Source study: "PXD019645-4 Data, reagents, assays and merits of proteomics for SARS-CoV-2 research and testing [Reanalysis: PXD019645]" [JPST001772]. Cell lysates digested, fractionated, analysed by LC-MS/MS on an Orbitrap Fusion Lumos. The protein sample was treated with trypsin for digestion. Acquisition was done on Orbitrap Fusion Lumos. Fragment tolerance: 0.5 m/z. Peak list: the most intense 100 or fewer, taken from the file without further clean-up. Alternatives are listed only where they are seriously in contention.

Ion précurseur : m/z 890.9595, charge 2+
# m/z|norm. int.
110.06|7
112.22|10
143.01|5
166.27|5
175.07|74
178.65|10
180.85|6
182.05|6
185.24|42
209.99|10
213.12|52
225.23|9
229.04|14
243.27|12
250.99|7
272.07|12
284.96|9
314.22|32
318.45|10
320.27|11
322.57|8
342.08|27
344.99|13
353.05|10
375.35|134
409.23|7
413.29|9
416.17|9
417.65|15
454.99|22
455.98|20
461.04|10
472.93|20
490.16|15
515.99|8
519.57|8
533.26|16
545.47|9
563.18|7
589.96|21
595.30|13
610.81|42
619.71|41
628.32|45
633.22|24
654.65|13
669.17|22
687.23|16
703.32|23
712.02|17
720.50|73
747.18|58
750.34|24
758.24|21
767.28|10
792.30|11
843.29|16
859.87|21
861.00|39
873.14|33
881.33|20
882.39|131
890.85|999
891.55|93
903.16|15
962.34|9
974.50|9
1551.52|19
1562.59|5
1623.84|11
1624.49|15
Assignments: 175.07 y1 +R, 375.35 y3 +IS, 490.16 y4 +D, 747.18 y6 +PC(cam), 903.16 y7 +R, 974.50 y8 +A, 628.32 y11++ +HSG, 720.50 y13++ +LA, 213.12 b2 +IV, 342.08 b3 +E, 454.99 b4 +L, 750.34 b7 +AHS, 633.22 y5-NH3, 1551.52 y14-NH3, 185.24 a2, 314.22 a3, 110.06 immonium H
Sequence: IVELAHSGARPC(cam)DISR (prob. 0.99)
Molecular formula: C74H125N25O24S
Monoisotopic mass: 1779.9050 Da
Order not fixed by the main ion series: I1-V2, H6-S7, P11-C12, I14-S15